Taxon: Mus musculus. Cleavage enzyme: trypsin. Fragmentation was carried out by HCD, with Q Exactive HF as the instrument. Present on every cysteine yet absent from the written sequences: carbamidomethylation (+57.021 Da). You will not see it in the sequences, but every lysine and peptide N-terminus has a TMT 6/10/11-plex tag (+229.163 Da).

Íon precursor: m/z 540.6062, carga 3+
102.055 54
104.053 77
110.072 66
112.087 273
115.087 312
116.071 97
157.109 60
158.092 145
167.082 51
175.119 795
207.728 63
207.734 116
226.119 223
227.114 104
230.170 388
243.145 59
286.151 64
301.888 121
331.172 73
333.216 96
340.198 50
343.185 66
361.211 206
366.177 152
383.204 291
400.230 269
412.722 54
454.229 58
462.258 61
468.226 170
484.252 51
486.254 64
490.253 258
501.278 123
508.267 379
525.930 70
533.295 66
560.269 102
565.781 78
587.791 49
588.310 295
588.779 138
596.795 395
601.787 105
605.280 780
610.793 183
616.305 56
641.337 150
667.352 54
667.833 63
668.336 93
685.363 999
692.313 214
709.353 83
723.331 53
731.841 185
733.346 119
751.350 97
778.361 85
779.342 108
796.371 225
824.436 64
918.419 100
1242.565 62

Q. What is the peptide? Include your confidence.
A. MEDSSRPSTPQR
Certainty: almost certain
Runners-up: -

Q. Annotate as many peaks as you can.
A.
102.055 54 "imm. E"
104.053 77 "imm. M"
110.072 66 "n/a"
112.087 273 "imm. R-NH3"
115.087 312 "n/a"
116.071 97 "n/a"
157.109 60 "y1-H2O"
158.092 145 "y1-NH3"
167.082 51 "n/a"
175.119 795 "y1"
207.728 63 "n/a"
207.734 116 "n/a"
226.119 223 "internal-PQ"
227.114 104 "n/a"
230.170 388 "tag ion"
243.145 59 "n/a"
286.151 64 "y2-NH3"
301.888 121 "n/a"
331.172 73 "internal-SSR"
333.216 96 "a1"
340.198 50 "n/a"
343.185 66 "y6 2+"
361.211 206 "b1"
366.177 152 "n/a"
383.204 291 "y3-NH3"
400.230 269 "y3"
412.722 54 "y7-NH3 2+"
454.229 58 "n/a"
462.258 61 "a2"
468.226 170 "b6 2+"
484.252 51 "y4-NH3"
486.254 64 "n/a"
490.253 258 "b2"
501.278 123 "y4"
508.267 379 "y9 2+"
525.930 70 "n/a"
533.295 66 "n/a"
560.269 102 "b8 2+"
565.781 78 "y10 2+"
587.791 49 "n/a"
588.310 295 "y5"
588.779 138 "n/a"
596.795 395 "n/a"
601.787 105 "b9-H2O 2+"
605.280 780 "b3"
610.793 183 "b9 2+"
616.305 56 "n/a"
641.337 150 "n/a"
667.352 54 "y6-H2O"
667.833 63 "n/a"
668.336 93 "y6-NH3"
685.363 999 "y6"
692.313 214 "b4"
709.353 83 "n/a"
723.331 53 "n/a"
731.841 185 "n/a"
733.346 119 "n/a"
751.350 97 "a5"
778.361 85 "n/a"
779.342 108 "b5"
796.371 225 "n/a"
824.436 64 "y7-NH3"
918.419 100 "b6-NH3"
1242.565 62 "y11-NH3"

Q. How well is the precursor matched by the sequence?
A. Using the theoretical m/z of 540.6051, one obtains an error of +1.9 ppm.

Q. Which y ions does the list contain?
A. y1, y3, y4, y5, y6, y9 and y10.

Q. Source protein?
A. Leiomodin-2 (Lmod2, Q3UHZ5), residues 511 to 522.